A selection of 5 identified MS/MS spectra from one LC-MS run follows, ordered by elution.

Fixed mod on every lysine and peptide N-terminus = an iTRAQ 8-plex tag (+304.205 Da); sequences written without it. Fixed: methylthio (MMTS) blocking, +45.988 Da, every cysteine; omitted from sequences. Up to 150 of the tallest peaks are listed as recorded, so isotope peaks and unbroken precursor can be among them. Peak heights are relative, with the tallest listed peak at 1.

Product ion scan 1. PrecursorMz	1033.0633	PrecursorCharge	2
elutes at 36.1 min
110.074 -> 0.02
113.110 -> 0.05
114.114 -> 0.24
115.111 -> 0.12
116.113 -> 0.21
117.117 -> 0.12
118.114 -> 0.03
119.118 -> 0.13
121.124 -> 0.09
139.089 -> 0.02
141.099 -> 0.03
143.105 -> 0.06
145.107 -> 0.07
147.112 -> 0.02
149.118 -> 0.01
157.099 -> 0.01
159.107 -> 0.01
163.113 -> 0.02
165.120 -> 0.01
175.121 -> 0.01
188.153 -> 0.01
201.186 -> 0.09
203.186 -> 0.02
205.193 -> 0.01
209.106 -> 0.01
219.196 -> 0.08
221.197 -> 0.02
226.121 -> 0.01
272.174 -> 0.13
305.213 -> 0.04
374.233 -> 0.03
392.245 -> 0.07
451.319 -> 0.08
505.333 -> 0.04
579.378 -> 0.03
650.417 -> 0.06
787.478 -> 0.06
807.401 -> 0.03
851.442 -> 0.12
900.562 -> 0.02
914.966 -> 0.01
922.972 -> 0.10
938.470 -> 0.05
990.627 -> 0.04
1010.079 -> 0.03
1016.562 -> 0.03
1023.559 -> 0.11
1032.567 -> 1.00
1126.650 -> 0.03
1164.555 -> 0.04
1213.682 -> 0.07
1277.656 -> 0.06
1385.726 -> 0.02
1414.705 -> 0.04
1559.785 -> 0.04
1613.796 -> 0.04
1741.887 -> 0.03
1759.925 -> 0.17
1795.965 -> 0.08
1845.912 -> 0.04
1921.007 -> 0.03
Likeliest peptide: SLSSGDSPEIHAQK as its M+1 isotope, probability 99%
Formula: C74[13C]14H146N24[15N]2O30 | Explained intensity: 70%
Annotation: 451.319 [y1], 579.378 [y2], 650.417 [y3], 787.478 [y4], 900.562 [y5], 1126.650 [y7], 1213.682 [y8], 1385.726 [y10], 1559.785 [y12], 392.245 [b1], 505.333 [b2], 851.442 [b6], 938.470 [b7], 1164.555 [b9], 1277.656 [b10], 1414.705 [b11], 1613.796 [b13], 807.401 [b13^2+], 1023.559 [precursor-H2O^2+], 1032.567 [precursor^2+], 110.074 [H immonium], 305.213 [intact tag], 113.110 [tag reporter], 114.114 [tag reporter], 115.111 [tag reporter], 116.113 [tag reporter], 117.117 [tag reporter], 118.114 [tag reporter], 119.118 [tag reporter]

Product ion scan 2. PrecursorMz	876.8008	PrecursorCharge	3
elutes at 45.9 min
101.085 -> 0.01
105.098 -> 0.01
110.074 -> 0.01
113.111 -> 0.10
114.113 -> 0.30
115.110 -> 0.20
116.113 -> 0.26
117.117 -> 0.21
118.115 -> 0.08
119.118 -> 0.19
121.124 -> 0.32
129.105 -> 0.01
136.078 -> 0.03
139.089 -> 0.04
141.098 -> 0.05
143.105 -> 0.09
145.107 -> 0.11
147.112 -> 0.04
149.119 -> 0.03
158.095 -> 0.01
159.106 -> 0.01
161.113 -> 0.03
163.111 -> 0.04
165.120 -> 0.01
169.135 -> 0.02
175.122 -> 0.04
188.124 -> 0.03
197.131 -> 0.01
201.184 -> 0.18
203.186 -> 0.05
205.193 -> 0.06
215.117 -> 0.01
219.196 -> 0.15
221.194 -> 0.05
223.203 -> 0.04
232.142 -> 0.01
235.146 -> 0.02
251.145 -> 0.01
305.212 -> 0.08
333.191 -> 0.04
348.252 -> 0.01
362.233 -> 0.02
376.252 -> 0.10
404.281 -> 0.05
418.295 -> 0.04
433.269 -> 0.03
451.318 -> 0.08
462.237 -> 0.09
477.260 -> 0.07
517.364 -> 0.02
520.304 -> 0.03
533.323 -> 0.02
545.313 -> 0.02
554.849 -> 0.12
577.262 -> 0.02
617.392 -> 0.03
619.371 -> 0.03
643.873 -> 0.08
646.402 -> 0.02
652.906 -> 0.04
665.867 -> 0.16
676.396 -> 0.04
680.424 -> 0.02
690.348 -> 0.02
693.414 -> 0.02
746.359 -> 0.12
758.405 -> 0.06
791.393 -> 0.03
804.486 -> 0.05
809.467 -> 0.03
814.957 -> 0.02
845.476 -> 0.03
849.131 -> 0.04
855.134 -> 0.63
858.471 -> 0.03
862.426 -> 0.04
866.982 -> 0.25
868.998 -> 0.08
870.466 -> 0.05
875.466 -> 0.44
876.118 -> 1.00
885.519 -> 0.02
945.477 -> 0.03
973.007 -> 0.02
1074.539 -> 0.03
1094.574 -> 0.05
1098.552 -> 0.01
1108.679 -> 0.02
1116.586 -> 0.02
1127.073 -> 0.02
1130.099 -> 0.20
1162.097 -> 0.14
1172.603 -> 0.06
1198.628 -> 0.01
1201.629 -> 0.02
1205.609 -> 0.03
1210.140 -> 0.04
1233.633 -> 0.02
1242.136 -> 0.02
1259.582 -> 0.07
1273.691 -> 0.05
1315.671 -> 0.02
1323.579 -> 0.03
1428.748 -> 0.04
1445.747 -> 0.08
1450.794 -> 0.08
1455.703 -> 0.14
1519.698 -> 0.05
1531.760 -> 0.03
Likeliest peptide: AGSVGKPVGQEM[Oxidation]ATLDETGR as its M+1 isotope, probability 99%
Formula: C96[13C]14H187N31[15N]2O38S | Explained intensity: 37%
Annotation: 175.122 [y1], 232.142 [y2], 333.191 [y3], 462.237 [y4], 577.262 [y5], 690.348 [y6], 791.393 [y7], 862.426 [y8], 1323.579 [y12], 1519.698 [y14], 376.252 [b1], 433.269 [b2], 520.304 [b3], 619.371 [b4], 676.396 [b5], 1108.679 [b6], 554.849 [b6^2+], 652.906 [b8^2+], 1198.628 [b18^2+], 158.095 [y1-NH3], 215.117 [y2-NH3], 1259.582 [y12-CH4SO], 1455.703 [y14-CH4SO], 348.252 [a1], 855.134 [precursor-CH4SO^3+], 870.466 [precursor-H2O^3+], 305.212 [intact tag], 113.111 [tag reporter], 114.113 [tag reporter], 115.110 [tag reporter], 116.113 [tag reporter], 117.117 [tag reporter], 118.115 [tag reporter], 119.118 [tag reporter]

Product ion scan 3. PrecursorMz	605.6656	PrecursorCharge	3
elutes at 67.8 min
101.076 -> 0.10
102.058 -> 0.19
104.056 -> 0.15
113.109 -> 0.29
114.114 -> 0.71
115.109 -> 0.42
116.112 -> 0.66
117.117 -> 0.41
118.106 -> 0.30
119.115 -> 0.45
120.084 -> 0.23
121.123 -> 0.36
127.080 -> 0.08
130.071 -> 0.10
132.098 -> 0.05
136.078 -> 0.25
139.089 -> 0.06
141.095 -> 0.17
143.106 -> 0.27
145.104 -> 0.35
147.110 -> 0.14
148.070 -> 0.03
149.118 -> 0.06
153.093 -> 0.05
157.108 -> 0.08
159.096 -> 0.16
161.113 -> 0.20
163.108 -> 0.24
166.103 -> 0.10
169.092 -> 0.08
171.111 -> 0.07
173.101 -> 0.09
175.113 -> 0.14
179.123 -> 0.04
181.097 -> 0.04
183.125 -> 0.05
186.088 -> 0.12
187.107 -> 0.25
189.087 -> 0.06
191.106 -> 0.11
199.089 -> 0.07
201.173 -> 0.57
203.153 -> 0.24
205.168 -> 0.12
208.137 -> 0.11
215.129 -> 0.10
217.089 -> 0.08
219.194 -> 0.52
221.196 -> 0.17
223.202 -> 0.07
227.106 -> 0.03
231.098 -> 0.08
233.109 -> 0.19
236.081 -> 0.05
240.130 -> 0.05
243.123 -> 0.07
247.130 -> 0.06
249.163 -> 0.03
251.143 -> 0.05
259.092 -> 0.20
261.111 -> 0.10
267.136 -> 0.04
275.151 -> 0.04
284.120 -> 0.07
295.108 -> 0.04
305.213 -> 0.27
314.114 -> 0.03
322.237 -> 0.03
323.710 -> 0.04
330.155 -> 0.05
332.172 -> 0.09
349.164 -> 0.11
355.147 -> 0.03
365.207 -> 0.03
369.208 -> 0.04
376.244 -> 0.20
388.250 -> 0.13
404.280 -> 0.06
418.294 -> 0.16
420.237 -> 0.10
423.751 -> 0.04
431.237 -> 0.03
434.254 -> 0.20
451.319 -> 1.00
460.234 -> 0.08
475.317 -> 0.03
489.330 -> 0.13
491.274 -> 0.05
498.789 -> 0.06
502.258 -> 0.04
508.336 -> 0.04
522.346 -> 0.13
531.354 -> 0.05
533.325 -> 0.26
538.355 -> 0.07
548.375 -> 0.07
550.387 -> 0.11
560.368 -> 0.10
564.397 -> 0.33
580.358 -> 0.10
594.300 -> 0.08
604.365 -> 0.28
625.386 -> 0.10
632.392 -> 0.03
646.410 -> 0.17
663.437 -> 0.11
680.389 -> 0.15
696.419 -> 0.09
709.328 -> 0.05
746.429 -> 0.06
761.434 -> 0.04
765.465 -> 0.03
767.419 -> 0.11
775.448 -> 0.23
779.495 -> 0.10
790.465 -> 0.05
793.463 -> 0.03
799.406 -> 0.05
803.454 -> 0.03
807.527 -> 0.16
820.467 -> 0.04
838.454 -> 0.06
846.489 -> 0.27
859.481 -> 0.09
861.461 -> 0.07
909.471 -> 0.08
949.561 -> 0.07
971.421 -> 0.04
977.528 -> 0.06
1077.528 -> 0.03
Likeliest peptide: EVIEAMASNN[Deamidated]K, probability 85%; or EVIEAMASN[Deamidated]NK, probability 15%
The fragments leave the site open.
Formula: C63[13C]14H131N19[15N]2O26S | Explained intensity: 34%
Annotation for the leading candidate: 451.319 [y1], 680.389 [y3], 767.419 [y4], 838.454 [y5], 434.254 [b1], 533.325 [b2], 646.410 [b3], 775.448 [b4], 846.489 [b5], 977.528 [b6], 305.213 [intact tag], 113.109 [tag reporter], 114.114 [tag reporter], 115.109 [tag reporter], 116.112 [tag reporter], 117.117 [tag reporter], 118.106 [tag reporter], 119.115 [tag reporter]

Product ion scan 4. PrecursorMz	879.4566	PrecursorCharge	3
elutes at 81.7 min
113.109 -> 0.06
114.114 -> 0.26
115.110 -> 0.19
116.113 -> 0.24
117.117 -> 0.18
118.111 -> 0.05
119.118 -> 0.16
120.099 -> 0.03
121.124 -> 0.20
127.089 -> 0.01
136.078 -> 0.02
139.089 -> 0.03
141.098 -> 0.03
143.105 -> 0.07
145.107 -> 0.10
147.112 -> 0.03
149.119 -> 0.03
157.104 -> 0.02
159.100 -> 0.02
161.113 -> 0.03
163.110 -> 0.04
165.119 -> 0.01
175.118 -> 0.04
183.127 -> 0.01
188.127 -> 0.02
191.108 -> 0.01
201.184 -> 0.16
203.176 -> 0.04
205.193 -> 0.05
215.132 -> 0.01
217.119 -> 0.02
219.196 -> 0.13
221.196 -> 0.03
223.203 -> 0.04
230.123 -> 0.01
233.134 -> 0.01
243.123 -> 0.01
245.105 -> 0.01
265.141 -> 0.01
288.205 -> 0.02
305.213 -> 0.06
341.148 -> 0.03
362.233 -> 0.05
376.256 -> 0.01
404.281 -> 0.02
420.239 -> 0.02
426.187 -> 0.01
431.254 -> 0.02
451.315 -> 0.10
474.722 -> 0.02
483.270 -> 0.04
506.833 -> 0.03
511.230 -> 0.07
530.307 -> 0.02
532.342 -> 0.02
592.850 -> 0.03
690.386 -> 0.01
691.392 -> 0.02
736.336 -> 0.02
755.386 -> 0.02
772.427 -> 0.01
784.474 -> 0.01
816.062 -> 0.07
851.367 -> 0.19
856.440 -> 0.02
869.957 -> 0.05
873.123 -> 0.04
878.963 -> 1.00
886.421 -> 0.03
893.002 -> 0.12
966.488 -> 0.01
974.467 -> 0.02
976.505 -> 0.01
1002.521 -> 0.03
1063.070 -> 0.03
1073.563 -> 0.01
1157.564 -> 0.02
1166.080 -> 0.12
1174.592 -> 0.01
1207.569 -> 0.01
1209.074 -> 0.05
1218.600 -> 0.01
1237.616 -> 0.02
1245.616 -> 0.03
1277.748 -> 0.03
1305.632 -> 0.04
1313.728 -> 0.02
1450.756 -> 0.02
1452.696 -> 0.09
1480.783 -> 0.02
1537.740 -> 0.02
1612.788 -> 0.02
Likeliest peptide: GCPQDPFNLEGDEKK as its M+1 isotope, probability 99%
Formula: C93[13C]21H183N28[15N]3O35S2 | Explained intensity: 35%
Annotation: 451.315 [y1], 506.833 [y3^2+], 893.002 [y10^2+], 1063.070 [y13^2+], 362.233 [b1], 511.230 [b2], 736.336 [b4], 851.367 [b5], 873.123 [precursor-H2O^3+], 305.213 [intact tag], 113.109 [tag reporter], 114.114 [tag reporter], 115.110 [tag reporter], 116.113 [tag reporter], 117.117 [tag reporter], 118.111 [tag reporter], 119.118 [tag reporter]

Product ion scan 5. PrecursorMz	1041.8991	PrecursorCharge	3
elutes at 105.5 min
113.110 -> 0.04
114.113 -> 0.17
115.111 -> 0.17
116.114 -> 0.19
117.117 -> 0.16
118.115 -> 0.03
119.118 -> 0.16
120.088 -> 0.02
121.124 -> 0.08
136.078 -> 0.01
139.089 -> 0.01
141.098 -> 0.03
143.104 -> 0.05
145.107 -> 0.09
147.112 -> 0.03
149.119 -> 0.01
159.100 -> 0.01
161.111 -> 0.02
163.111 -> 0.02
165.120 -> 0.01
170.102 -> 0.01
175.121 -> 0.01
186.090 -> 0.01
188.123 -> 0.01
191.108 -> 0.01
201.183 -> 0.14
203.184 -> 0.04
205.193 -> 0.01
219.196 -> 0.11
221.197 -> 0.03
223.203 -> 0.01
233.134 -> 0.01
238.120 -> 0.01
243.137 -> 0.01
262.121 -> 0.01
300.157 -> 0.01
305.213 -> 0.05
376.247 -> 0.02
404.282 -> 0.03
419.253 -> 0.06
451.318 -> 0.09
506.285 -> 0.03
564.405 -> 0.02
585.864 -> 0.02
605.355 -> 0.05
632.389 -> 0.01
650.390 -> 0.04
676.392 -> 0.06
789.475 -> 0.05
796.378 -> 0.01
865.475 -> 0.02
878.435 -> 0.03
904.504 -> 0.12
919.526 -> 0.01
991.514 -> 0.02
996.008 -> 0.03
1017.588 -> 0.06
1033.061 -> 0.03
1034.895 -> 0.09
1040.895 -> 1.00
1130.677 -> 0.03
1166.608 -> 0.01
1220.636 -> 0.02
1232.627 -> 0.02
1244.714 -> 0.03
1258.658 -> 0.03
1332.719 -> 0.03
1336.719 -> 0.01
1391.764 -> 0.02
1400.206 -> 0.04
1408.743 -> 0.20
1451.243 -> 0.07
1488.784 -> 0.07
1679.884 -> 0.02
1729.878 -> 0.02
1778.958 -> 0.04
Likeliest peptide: NSVALDIINFGEEDEGKTEK as its M+3 isotope, probability 99%
Formula: C115[13C]21H222N33[15N]3O46 | Explained intensity: 66%
Annotation: 451.318 [y1], 585.864 [y5^2+], 650.390 [y6^2+], 1729.878 [y10], 996.008 [y12^2+], 1166.608 [y15^2+], 1258.658 [y17^2+], 419.253 [b1], 506.285 [b2], 605.355 [b3], 676.392 [b4], 789.475 [b5], 904.504 [b6], 1017.588 [b7], 1130.677 [b8], 1244.714 [b9], 1391.764 [b10], 1220.636 [b17^2+], 1034.895 [precursor-H2O^3+], 1040.895 [precursor^3+], 300.157 [ALD internal], 305.213 [intact tag], 113.110 [tag reporter], 114.113 [tag reporter], 115.111 [tag reporter], 116.114 [tag reporter], 117.117 [tag reporter], 118.115 [tag reporter], 119.118 [tag reporter]

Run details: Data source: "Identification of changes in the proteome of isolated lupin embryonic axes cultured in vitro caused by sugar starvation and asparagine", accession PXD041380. Organisms in this study: Lupinus albus and Lupinus mutabilis. Axes ground in liquid nitrogen, Tris buffer extraction, TCA/acetone precipitation, FASP digestion, iTRAQ 8plex labelling, pooled, high-pH reversed-phase fractionation (25 fractions), LC-MS/MS on Q Exactive. Experimental condition: material: embryonic axes; time: 96 h in vitro culture; medium: Heller medium. Digestion of the proteins employed trypsin. Data acquired on Q Exactive.